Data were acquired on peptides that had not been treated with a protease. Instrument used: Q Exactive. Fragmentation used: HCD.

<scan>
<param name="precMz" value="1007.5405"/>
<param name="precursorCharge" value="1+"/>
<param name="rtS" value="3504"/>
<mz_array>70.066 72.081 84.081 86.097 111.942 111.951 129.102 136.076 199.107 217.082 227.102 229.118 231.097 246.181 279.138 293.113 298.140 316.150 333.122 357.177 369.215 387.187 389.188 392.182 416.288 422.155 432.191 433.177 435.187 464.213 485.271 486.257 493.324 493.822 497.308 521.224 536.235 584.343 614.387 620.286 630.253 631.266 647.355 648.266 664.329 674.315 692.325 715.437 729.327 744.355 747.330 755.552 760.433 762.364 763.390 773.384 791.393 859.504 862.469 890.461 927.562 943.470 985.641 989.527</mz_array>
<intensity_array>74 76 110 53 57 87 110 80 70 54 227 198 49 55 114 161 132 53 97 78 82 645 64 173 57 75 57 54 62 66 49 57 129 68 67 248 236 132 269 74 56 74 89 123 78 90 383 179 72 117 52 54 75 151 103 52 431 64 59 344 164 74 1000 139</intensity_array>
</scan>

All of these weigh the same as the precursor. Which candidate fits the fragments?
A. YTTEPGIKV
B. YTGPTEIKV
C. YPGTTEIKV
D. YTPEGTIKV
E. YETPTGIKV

E. Matches (b and y ions) = 4 for A, 3 for B, 3 for C, 3 for D and 7 for E.

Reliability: 95%
Interpreted peaks:
- 70.066: immonium P
- 72.081: immonium V
- 84.081: immonium K-NH3
- 86.097: immonium L/I
- 136.076: immonium Y
- 246.181: y2
- 293.113: b2
- 357.177: TPTG internal
- 369.215: PTGI internal
- 416.288: y4
- 497.308: PTGIK internal
- 614.387: y6
- 631.266: b6-H2O
- 715.437: y7
- 744.355: b7-H2O
- 762.364: b7
- 862.469: a8
- 890.461: b8
- 989.527: precursor-H2O
Probable co-eluting peptide: SEVQGM[Oxidation]VEL, 1+, precursor 1007.47. Ions: b2 217.082, b3 316.150, b6 648.266, y6 692.325, b7 747.330, y7 791.393